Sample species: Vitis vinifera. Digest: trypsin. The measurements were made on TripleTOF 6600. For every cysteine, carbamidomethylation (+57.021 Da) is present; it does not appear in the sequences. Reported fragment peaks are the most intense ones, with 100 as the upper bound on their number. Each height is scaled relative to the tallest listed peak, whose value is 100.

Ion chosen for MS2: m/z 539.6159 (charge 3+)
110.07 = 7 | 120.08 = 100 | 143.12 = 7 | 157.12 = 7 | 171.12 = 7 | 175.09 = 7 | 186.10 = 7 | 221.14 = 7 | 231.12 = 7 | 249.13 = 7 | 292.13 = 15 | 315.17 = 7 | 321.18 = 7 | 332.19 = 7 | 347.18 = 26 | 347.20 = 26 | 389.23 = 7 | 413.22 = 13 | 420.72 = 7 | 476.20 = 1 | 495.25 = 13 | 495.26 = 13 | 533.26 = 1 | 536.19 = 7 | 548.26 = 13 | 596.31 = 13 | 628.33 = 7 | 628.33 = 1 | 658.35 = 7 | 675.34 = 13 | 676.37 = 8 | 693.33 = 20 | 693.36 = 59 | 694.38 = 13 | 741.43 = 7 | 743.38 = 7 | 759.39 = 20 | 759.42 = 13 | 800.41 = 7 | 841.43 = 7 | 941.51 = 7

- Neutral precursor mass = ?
  The neutral mass is 1615.826 Da, from (m/z − 1.00728) × 3.

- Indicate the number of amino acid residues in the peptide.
  15 residues.

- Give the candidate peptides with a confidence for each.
  IGGLSTFTFPTYNAK (prob. 0.99)

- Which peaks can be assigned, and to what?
  * 120.08 = imm. F
* 143.12 = a2
* 171.12 = b2
* 315.17 = y3-NH3
* 332.19 = y3
* 347.18 = y6++
* 420.72 = y7++
* 495.26 = y4
* 596.31 = y5
* 658.35 = b7-H2O
* 675.34 = y6-H2O
* 676.37 = b7
* 693.36 = y6
* 743.38 = y14-H2O++
* 759.42 = b8-H2O
* 941.51 = y8

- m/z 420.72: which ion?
  The ion y7++ gives the peak at m/z 420.72; it corresponds to the last 7 residues (FPTYNAK), charge 2+.

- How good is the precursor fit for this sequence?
  Theory gives m/z 539.6155; the error is then +0.8 ppm.

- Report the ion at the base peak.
  Assignment for m/z 120.08: imm. F, i.e. the immonium ion of phenylalanine.

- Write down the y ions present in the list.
  y3, y4, y5, y6, y7 and y8.